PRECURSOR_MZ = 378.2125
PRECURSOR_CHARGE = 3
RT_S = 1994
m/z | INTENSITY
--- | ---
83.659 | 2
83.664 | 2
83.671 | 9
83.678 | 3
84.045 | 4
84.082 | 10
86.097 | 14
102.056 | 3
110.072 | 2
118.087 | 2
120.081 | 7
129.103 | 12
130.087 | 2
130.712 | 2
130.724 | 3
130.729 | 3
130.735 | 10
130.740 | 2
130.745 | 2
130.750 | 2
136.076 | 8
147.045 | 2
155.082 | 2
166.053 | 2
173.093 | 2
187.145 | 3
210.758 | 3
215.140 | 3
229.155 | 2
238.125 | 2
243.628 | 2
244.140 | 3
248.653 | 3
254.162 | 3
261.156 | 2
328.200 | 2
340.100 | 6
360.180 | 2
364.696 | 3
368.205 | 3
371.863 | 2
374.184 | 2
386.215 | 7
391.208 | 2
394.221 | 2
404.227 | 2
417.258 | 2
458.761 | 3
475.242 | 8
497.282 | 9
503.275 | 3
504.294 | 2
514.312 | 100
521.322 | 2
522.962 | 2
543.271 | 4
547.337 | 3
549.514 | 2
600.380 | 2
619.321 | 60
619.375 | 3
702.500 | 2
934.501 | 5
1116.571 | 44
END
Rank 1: SRFLDPRNK (confident)
Chemical formula: C49H81N17O14
Calculated mass: 1131.6149 Da
Mass error: +0.7 ppm
Explained intensity: 54%
Bonds covered: 6 of 8
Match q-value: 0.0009
From protein: F-actin-capping protein subunit alpha-1 (CAPZA1, P52907)
Position in protein: 85-93
Protein's organism: Homo sapiens
Precursor neutral mass: 1131.616 Da
Order not fixed by the main ion series: S1-R2, N8-K9
Identified fragments: {"y4": 514.31, "b5": 619.32, "imm. L/I": 86.10, "y1-H2O": 129.10, "imm. K-NH3": 84.08, "y4-NH3": 497.28, "imm. F": 120.08, "b2": 244.14, "internal PRN": 368.21, "internal PR": 254.16, "b4": 504.29, "y3": 417.26, "y1-NH3": 130.09, "b3-NH3": 374.18, "b3": 391.21, "y2": 261.16}

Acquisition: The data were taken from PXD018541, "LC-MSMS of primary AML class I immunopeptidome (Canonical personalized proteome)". Sample from Homo sapiens. The sample: material: xenograft tumor from NSG mouse; clinical group: acute myeloid leukemia; extract: MHC class I peptides. Data were acquired on peptides that had not been treated with a protease. The peptides were measured on Q Exactive HF.